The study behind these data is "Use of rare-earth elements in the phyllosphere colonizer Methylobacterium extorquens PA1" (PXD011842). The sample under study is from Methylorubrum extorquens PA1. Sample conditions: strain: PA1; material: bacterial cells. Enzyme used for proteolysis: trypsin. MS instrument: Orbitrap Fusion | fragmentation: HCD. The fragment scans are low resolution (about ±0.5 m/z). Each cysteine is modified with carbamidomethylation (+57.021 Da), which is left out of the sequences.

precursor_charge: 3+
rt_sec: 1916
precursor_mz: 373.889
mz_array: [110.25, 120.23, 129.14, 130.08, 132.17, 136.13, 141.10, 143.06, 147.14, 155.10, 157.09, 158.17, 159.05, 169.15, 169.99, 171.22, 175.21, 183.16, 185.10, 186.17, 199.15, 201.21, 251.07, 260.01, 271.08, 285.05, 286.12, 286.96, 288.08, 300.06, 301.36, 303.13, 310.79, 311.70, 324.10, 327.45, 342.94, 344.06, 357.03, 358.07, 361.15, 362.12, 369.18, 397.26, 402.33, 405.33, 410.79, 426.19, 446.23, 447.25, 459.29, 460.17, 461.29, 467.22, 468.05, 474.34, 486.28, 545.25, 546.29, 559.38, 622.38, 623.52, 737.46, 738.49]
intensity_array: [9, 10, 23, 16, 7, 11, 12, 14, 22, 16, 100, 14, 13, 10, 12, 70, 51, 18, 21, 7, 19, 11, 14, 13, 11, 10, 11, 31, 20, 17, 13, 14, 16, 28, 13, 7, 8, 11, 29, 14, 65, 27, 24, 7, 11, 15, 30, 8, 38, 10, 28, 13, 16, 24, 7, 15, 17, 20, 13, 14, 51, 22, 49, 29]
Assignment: VVAIDYGVKR
How sure: almost certain
Backbone bonds with an ion: 8 of 9; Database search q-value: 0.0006; Source protein: Carbamoyl phosphate synthase small chain (carA, A0AAX3WGI1); Position in protein: 226-235; Organism: Methylorubrum extorquens
Ions assigned:
* 175.21 = y1
* 303.13 = y2
* 402.33 = y3
* 459.29 = y4
* 622.38 = y5
* 311.70 = y5²⁺
* 737.46 = y6
* 369.18 = y6²⁺
* 426.19 = y7²⁺
* 461.29 = y8²⁺
* 199.15 = b2
* 157.09 = y1-H2O
* 171.22 = a2
* 136.13 = immonium Y
* 623.52 = y5 13C
* 738.49 = y6 13C